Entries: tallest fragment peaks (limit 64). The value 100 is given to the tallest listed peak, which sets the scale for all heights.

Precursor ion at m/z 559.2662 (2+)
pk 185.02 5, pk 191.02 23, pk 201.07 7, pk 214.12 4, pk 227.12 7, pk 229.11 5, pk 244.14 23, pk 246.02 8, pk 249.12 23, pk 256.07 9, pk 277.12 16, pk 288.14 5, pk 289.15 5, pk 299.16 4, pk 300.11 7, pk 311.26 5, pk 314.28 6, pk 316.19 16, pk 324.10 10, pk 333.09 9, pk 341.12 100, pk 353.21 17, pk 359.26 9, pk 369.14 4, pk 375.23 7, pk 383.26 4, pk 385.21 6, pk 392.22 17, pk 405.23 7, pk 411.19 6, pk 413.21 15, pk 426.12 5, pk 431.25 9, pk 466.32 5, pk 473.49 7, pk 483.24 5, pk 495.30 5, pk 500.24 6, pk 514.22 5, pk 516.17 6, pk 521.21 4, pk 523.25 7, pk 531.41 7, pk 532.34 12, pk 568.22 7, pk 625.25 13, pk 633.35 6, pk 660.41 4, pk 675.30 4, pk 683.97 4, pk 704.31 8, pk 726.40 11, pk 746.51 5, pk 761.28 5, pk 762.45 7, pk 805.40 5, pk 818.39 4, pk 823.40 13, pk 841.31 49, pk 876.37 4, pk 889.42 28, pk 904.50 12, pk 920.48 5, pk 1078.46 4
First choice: LYDTGYTER, 0.99
PTMs: none
Elemental formula: C49H72N12O18
Theoretical neutral mass: 1116.5088 Da
Neutral mass: 1116.518 Da
Stretches of unproven order: L1-Y2, T7-R9
Labelled peaks: 249.12 a2, 277.12 b2, 392.22 b3, 405.23 y3, 532.34 b5-H2O, 568.22 y4, 625.25 y5, 726.40 y6, 823.40 y7-H2O, 841.31 y7

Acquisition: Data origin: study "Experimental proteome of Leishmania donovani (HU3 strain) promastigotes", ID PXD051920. The sample analysed here came from Leishmania donovani. Recorded for this sample: strain: HU3; material: promastigote cells; time: mid-logarithmic growth phase; medium: RPMI with 10% fetal bovine serum and hemin. Protein digestion was performed with trypsin. For these measurements the instrument was LTQ Orbitrap Velos. Fragment masses are of low resolution, good to about 0.5 m/z.